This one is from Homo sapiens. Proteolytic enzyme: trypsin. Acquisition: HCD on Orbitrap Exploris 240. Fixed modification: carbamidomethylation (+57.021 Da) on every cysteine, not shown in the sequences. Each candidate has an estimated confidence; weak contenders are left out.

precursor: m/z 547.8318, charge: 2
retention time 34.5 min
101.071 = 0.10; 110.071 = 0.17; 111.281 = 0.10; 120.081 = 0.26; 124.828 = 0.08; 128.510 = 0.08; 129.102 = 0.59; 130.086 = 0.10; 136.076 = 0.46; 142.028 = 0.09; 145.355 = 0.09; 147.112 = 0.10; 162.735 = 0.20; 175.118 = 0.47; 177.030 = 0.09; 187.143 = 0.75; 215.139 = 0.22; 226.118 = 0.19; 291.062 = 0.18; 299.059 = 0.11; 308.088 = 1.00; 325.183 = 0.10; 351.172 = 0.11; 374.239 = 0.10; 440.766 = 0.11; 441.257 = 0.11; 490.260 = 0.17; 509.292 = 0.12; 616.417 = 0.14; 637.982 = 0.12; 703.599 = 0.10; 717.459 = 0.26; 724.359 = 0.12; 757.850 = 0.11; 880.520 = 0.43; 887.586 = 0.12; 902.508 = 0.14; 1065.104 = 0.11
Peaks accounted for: y1 +R 175.118; y5 616.417; y6 +T 717.459; y7 +Y 880.520; y7^2 440.766; b2 +TL 215.139; a2 187.143; imm(Y) 136.076
Possible identities:
1) TLYTLVTKR (95%)
Formula: C50H87N13O14; Precursor mass error: -0.5 ppm; Matched intensity: 36%; Bond coverage: 4 of 8; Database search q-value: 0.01; Source protein: Nucleolar pre-ribosomal-associated protein 1 (URB1, O60287); Location: 178-186; Taxon: Homo sapiens; Neutral mass: 1093.649 Da